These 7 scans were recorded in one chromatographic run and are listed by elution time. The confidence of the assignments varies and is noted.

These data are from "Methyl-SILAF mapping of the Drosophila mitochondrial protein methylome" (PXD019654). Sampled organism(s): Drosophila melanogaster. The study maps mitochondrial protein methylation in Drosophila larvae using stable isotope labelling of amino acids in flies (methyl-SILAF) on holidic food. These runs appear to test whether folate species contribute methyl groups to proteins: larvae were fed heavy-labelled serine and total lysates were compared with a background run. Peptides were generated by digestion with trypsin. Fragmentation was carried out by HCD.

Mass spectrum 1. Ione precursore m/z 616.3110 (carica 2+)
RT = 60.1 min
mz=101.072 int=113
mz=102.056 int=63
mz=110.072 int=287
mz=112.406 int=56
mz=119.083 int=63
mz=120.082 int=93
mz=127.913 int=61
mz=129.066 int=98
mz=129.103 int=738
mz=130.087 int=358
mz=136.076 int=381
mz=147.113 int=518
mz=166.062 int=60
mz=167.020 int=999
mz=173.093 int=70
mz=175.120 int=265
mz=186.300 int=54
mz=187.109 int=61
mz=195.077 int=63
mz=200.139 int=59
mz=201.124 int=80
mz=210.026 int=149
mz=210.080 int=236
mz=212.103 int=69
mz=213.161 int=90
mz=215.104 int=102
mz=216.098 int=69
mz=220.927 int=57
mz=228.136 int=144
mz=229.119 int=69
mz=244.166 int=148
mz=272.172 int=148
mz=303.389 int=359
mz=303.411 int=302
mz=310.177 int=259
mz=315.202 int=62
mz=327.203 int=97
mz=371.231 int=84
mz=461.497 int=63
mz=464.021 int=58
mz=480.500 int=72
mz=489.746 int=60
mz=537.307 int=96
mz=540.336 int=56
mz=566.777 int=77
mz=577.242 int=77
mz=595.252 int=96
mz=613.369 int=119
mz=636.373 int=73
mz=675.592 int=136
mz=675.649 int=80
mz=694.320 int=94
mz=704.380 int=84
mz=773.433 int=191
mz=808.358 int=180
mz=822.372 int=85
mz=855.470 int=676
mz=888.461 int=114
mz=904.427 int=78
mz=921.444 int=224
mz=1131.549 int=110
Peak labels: y1 +K (147.113), y2 +Y (310.177), y4 +NL (537.307), y5 +V (636.373), y6 +H (773.433), y7 +D (888.461), y9 +DQ (1131.549), b2 +VD (215.104), b5 +QDH (595.252), b6 +V (694.320), b7 +N (808.358), b8 +L (921.444), y1-H2O (129.103), y1-NH3 (130.087), b5-H2O (577.242), b8-NH3 (904.427), a2 (187.109), int. VNL (327.203), immonium Q (101.072), immonium H (110.072), immonium Y (136.076)
Candidates, best first: {"VDQDHVNLYK at M+1": "99%"}

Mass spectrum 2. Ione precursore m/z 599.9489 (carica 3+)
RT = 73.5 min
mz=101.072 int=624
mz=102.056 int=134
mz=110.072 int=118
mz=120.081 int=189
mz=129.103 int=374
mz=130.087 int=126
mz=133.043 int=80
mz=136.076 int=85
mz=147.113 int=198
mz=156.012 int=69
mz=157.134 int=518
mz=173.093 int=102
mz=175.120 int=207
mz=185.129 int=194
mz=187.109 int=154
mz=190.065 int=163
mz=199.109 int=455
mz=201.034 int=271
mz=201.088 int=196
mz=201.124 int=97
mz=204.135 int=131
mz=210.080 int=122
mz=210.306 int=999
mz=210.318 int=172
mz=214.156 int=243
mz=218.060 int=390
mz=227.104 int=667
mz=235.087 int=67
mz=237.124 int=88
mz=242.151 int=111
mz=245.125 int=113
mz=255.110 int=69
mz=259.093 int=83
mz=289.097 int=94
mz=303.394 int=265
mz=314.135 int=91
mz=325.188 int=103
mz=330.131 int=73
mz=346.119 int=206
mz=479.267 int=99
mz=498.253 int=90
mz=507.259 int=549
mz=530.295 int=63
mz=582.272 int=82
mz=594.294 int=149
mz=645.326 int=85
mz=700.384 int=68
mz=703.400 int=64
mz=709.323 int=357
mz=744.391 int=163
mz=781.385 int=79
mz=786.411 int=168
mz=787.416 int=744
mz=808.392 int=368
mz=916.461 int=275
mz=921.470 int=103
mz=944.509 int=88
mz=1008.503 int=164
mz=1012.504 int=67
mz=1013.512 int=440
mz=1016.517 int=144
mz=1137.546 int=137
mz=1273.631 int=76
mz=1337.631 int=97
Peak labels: y1 +K (147.113), y2 +G (204.135), y4 +M(ox)K (479.267), y5 +D (594.294), y6 +D (709.323), y7 +V (808.392), y8 +L (921.470), y9 +S (1008.503), y10 +E (1137.546), y12 +AE (1337.631), b2 +GC(cam) (218.060), b3 +Q (346.119), y1-H2O (129.103), y1-NH3 (130.087), y2-NH3 (187.109), y5-CH4SO (530.295), y6-CH4SO (645.326), y7-CH4SO (744.391), y9-CH4SO (944.509), y12-CH4SO (1273.631), y14-NH3(2+) (781.385), a2 (190.065), int. AEE (330.131), immonium Q (101.072), immonium E (102.056), immonium C(cam) (133.043)
Candidates, best first: {"GC(cam)QIAEESLVDDM(ox)KGK at M+2": "99%"}

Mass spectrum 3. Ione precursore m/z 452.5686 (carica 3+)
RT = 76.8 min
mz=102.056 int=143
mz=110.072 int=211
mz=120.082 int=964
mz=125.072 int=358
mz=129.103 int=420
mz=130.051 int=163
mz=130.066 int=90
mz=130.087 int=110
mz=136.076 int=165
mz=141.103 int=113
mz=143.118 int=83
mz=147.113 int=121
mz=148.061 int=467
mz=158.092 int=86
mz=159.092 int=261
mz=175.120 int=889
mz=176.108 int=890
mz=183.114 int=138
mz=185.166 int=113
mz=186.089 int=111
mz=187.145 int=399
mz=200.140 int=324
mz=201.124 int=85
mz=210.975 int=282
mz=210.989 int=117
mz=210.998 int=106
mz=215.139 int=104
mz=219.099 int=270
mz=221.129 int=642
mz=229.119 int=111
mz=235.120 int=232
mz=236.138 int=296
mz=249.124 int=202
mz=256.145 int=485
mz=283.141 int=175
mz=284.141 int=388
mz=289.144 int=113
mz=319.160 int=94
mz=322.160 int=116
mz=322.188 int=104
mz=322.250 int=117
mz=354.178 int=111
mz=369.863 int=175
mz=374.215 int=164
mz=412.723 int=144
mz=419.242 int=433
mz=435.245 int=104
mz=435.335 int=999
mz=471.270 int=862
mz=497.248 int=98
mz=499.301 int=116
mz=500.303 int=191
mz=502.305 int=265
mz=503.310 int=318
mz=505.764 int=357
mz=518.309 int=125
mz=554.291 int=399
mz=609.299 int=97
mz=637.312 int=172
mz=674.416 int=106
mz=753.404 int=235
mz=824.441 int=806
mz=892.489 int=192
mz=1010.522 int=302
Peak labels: y1 +R (175.120), y3 +AQ (374.215), y4 +P (471.270), y4(2+) (236.138), y7 +N(-nh3)GK (753.404), y8 +A (824.441), y8(2+) (412.723), y9 +W (1010.522), y9(2+) (505.764), y10(2+) +P (554.291), y10(3+) (369.863), b2 +FT (249.124), y1-NH3 (158.092), y9-NH3(2+) (497.248), a2 (221.129), int. N(-nh3)GK (283.141), int. AN(-nh3)GK (354.178), int. PWAN(-nh3)GK (637.312), immonium F (120.082), immonium W (159.092)
Candidates, best first: {"FTPWAN(-nh3)GKPAQR": "70%", "anything else": "30%"}

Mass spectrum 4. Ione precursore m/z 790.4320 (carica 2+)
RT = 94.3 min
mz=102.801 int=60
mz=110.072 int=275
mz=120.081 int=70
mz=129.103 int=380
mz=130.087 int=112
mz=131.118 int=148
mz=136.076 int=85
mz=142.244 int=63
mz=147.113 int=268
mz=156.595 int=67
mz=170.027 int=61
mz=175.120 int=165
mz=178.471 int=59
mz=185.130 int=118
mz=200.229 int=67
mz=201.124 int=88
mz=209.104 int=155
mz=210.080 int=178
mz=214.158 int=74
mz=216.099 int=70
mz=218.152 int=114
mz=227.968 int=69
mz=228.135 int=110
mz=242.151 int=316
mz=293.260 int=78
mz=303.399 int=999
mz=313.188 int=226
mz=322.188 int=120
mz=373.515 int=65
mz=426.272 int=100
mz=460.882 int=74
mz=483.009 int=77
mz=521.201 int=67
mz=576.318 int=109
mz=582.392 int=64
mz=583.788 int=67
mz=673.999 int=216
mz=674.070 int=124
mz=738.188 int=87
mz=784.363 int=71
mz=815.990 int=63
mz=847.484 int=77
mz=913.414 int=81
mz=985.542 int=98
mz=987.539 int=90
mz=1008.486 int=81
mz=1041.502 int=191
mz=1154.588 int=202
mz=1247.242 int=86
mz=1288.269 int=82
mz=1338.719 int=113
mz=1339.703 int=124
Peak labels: y1 +K (147.113), y2 +A (218.152), y7 (784.363), y8 +E (913.414), y9 +K (1041.502), y10 +I (1154.588), y12 +AL (1338.719), b2 +LQ (242.151), b3 +A (313.188), b4 +L (426.272), y1-H2O (129.103), y1-NH3 (130.087), y2-NH3 (201.124), a2 (214.158)
Candidates, best first: {"LQALIKENMGELAK, carrying a sodium ion in place of a proton (+21.982 Da) at an undetermined site": "90%"}

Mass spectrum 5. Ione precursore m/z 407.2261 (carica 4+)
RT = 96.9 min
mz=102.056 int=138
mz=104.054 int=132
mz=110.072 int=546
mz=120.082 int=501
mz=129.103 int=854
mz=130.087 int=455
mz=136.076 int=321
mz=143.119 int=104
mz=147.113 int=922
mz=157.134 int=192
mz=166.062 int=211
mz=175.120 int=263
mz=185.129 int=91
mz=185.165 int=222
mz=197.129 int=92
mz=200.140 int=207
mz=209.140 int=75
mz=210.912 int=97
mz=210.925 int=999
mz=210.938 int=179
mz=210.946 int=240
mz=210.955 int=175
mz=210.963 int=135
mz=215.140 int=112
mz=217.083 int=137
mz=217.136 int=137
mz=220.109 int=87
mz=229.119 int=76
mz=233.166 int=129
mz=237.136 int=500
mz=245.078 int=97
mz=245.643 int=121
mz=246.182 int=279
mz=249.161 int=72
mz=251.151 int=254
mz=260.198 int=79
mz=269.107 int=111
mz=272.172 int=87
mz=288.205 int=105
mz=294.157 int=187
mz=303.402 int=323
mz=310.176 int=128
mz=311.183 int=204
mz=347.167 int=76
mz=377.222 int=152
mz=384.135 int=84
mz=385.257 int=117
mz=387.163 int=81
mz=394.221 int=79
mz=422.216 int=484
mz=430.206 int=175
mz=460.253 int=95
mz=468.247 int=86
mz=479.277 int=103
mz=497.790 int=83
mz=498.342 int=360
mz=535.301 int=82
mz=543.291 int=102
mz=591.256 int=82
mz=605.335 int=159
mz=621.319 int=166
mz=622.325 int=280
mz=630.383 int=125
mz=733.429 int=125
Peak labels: y1 +K (147.113), y2 +V (246.182), y3 +M (377.222), y5 +DI (605.335), y6 +K (733.429), b2 +VH (237.136), b3 +G (294.157), b4 +Q (422.216), b5 +I (535.301), y1-H2O (129.103), y1-NH3 (130.087), y8-H2O(2+) (479.277), a2 (209.140), a4 (394.221), immonium E (102.056), immonium M (104.054), immonium H (110.072)
Candidates, best first: {"VHGQIDELKDIMVK at M+1": "99%"}

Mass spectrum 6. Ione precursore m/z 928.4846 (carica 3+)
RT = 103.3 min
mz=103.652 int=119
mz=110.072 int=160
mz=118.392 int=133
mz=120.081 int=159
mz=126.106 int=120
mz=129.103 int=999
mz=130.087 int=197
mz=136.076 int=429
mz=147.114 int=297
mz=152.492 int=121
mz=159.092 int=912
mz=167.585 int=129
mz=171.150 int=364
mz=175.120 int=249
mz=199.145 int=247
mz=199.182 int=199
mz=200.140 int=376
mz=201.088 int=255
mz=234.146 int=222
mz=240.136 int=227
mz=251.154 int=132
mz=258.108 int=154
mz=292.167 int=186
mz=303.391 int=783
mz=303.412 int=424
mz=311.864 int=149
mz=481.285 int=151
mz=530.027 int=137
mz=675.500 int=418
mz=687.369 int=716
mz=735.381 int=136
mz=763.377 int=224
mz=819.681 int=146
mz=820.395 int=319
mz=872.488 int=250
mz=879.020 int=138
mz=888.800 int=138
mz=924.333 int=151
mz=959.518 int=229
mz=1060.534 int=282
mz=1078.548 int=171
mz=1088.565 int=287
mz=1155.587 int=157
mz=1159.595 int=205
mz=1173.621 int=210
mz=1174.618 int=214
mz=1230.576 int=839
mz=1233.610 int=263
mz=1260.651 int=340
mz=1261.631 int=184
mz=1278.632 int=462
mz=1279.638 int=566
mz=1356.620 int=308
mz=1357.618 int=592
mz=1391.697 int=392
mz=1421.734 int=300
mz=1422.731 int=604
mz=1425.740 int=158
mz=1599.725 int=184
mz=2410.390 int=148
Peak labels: y1 +K (147.114), y2 +S (234.146), y6 (687.369), y8 +GK (872.488), y9 +S (959.518), y10 +E (1088.565), y11 +A (1159.595), y12 +T (1260.651), b9 (1078.548), b11 +AE (1278.632), b12 +I (1391.697), y1-H2O (129.103), y1-NH3 (130.087), b9-H2O (1060.534), b11-NH3 (1261.631), a2 (199.182), immonium H (110.072), b11 isotope (1279.638)
Candidates, best first: {"LIEQHSQEIAEIMTAESGKPINESK at M+1": "90%"}

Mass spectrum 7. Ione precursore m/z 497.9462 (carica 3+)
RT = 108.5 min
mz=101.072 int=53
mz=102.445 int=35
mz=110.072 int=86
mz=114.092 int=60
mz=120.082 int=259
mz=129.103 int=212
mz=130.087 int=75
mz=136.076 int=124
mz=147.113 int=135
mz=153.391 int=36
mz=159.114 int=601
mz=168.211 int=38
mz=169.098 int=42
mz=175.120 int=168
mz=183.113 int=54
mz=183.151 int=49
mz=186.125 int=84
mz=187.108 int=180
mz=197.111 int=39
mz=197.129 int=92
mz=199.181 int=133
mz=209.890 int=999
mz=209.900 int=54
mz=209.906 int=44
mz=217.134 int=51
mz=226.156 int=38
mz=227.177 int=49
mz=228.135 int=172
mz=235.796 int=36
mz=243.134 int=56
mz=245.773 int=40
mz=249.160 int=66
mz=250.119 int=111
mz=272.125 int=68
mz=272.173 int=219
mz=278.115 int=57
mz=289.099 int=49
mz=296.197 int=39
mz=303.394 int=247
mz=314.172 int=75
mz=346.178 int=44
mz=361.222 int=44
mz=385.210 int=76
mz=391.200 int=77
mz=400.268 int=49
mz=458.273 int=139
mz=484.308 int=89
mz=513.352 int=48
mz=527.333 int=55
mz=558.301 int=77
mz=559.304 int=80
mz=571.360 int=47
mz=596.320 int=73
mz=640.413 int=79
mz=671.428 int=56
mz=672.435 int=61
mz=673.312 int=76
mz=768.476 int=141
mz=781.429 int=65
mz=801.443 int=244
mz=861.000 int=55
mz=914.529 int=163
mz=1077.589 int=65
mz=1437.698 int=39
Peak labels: y1 +R (175.120), y2 +P (272.173), y3 +K (400.268), y4 +L (513.352), y6 +C(cam)Q (801.443), y7 +I (914.529), y8 +Y (1077.589), y9(2+) +N (596.320), b2 +SV (187.108), b2-H2O (169.098), a2 (159.114), int. INY (391.200), immonium Q (101.072), immonium Y (136.076)
Candidates, best first: {"SVINYIC(cam)QLKPR at M+1": "99%"}